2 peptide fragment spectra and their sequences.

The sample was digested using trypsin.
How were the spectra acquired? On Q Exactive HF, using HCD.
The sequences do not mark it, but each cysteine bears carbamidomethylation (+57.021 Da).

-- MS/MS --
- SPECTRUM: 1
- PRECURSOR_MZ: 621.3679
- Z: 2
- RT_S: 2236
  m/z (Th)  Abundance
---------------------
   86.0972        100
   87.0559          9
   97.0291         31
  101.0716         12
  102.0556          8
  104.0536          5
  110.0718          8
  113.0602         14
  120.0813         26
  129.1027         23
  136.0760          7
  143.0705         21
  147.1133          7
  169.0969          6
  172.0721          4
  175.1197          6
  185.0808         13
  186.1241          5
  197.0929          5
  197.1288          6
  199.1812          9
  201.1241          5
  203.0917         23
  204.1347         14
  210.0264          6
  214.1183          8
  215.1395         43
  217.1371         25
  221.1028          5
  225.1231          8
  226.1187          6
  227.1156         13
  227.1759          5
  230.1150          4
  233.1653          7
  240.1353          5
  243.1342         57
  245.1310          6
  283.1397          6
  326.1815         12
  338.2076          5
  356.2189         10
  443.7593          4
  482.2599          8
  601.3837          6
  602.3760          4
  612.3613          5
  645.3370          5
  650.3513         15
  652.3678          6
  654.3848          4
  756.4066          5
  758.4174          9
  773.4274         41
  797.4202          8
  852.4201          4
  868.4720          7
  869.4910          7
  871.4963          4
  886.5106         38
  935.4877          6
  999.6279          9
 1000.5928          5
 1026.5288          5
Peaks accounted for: y1 at 147.1133 | y2 at 204.1347 | y5 at 601.3837 | y7 at 773.4274 | y8 at 886.5106 | y8++ at 443.7593 | b2 at 243.1342 | b3 at 356.2189 | y1-H2O at 129.1027 | y2-H2O at 186.1241 | y7-NH3 at 756.4066 | y8-NH3 at 869.4910 | b2-H2O at 225.1231 | b3-H2O at 338.2076 | a1 at 102.0556 | a2 at 215.1395 | precursor-H2O++ at 612.3613 | internal LI-CO at 199.1812 | internal LI at 227.1759 | Imm-L/I at 86.0972 | Imm-Q at 101.0716
Candidate: ELIIGDRQIGK
Certainty: 0.99

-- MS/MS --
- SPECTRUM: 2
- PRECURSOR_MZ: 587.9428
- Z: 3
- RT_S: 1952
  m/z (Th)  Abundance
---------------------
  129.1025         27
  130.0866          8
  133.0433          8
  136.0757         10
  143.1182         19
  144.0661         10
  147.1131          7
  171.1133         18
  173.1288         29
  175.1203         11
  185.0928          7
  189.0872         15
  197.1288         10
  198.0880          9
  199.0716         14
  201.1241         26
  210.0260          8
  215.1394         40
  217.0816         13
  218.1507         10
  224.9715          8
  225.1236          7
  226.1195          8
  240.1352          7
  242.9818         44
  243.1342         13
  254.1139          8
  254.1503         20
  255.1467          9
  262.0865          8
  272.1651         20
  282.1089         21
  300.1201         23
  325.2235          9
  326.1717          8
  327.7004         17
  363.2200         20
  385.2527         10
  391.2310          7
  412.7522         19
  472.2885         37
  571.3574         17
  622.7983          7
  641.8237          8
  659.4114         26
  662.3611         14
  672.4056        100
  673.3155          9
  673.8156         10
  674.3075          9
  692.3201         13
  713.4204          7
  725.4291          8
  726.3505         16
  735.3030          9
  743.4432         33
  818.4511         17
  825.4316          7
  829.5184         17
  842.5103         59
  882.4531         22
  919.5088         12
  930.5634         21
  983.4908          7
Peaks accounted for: y1 at 147.1131 | y5 at 726.3505 | y6 at 825.4316 | y7 at 882.4531 | y8 at 983.4908 | y10++ at 622.7983 | y11++ at 673.3155 | b2 at 217.0816 | y1-H2O at 129.1025 | y1-NH3 at 130.0866 | y5-CH4SO at 662.3611 | y7-CH4SO at 818.4511 | b2-H2O at 199.0716 | b3-H2O at 300.1201 | a2 at 189.0872 | Imm-C(cam) at 133.0433 | y11++ M+1 at 673.8156
Candidate: DTTVTTCTGVEM[+15.9949]FRK
Certainty: 0.90